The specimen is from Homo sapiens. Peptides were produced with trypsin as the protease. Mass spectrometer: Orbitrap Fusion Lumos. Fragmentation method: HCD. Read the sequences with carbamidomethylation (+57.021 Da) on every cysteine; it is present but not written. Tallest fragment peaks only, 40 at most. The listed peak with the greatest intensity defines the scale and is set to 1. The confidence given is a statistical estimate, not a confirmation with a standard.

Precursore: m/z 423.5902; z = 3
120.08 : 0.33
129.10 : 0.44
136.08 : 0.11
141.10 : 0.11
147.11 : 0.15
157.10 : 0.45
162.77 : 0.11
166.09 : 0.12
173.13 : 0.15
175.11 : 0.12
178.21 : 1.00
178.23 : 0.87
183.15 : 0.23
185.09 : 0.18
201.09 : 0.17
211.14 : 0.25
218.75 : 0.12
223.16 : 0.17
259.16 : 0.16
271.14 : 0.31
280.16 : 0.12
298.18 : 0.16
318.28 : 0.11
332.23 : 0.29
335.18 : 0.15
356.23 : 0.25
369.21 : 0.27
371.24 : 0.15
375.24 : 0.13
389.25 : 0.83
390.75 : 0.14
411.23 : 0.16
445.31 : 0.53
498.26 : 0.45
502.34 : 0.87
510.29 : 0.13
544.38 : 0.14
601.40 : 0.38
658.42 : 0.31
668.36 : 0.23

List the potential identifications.
SPLAELGVLK(gg)K
Probability: 98%
Other candidates: n/a

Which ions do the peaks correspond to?
147.11,y1
389.25,y2
502.34,y3
601.40,y4
658.42,y5
185.09,b2
298.18,b3
369.21,b4
498.26,b5
668.36,b7
129.10,y1-H2O
280.16,b3-H2O
157.10,a2

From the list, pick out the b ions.
b2, b3, b4, b5 and b7.

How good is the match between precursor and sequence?
Theoretical m/z 423.5906; mass error -1.0 ppm.

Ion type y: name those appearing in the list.
y1, y2, y3, y4 and y5.

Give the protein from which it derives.
DNA excision repair protein ERCC-6-like (ERCC6L, Q2NKX8), residues 399 to 409.